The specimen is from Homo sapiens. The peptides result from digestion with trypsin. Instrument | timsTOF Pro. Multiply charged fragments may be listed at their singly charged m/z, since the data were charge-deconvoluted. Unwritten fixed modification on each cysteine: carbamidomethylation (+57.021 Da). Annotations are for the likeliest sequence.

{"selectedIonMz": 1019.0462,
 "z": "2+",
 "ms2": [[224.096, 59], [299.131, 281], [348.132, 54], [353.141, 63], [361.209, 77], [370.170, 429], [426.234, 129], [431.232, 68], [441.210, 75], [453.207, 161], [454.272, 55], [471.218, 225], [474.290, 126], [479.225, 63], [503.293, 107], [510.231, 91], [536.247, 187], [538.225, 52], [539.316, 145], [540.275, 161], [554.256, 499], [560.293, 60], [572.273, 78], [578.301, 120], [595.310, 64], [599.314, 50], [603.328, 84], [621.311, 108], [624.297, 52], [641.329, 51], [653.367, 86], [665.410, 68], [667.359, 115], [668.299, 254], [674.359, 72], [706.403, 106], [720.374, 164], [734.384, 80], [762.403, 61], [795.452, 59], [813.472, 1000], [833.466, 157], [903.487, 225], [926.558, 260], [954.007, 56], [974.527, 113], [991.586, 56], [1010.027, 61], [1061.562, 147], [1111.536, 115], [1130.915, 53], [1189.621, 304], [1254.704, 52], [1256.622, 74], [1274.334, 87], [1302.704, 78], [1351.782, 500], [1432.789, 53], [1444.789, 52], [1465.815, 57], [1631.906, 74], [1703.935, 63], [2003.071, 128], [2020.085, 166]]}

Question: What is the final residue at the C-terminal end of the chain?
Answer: K, lysine.

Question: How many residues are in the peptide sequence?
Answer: Length: 19 residues.

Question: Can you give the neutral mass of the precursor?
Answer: The value is 2036.078 Da, the product of (m/z − 1.00728) and 2.

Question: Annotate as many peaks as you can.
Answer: 299.13 b3; 353.14 b4-NH3; 361.21 y3; 370.17 b4; 426.23 internal PSQL; 453.21 b5-H2O; 471.22 b5; 474.29 y4; 539.32 internal PSQLL; 554.26 b6-H2O; 572.27 b6; 603.33 y5; 668.30 b7-H2O; 795.45 y7-H2O; 813.47 y7; 926.56 y8; 954.01 y18-NH3^2; 1010.03 precursor-H2O^2; 1111.54 b11; 1351.78 y12; 1465.82 y13

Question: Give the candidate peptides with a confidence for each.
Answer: (+42.01)-AANATTNPSQLLPLELVDK
Est. probability: 99%
Competing matches: none close

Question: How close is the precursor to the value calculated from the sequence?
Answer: That is an error of -0.6 ppm, since the calculated m/z is 1019.0468.

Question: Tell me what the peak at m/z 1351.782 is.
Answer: m/z 1351.782 is labelled y12, which refers to the last 12 residues (PSQLLPLELVDK), charge 1+.

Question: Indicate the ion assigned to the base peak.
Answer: m/z 813.472 is labelled y7, which refers to the last 7 residues (PLELVDK), charge 1+.

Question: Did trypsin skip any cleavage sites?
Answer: Missed sites: 0.